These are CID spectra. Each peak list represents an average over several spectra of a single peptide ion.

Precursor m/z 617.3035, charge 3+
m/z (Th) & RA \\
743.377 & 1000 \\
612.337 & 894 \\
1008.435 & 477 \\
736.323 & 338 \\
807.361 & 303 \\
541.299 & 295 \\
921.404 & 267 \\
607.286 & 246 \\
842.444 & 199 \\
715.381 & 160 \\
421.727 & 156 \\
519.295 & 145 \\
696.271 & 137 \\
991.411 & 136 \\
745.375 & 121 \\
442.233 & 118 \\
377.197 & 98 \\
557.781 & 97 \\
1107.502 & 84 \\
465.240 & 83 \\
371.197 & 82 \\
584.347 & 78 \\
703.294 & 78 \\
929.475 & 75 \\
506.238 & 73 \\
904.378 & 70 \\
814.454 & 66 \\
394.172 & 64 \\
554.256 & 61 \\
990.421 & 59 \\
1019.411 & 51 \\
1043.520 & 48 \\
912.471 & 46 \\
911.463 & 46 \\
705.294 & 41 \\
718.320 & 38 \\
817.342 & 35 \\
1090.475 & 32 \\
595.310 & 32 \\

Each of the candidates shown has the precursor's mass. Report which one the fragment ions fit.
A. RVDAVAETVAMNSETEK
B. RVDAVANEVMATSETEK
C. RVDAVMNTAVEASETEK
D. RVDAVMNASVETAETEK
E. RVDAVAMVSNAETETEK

E; RVDAVAMVSNAETETEK.

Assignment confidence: confident
Fragment matches:
b3+ 371.197
y3+ 377.197
b8++ 421.727
b4+ 442.233
b9++ 465.240
y4+ 506.238
b5+ 541.299
y10++ 554.256
b11++ 557.781
a6+ 584.347
b6-NH3+ 595.310
y5+ 607.286
b6+ 612.337
a7+ 715.381
y6-H2O+ 718.320
y6+ 736.323
b7+ 743.377
y7+ 807.361
a8+ 814.454
b8+ 842.444
y8-NH3+ 904.378
b9-H2O+ 911.463
b9-H2O+ 13C 912.471
y8+ 921.404
b9+ 929.475
y9-H2O+ 990.421
y9-NH3+ 991.411
y9+ 1008.435
b10+ 1043.520
y10-NH3+ 1090.475
y10+ 1107.502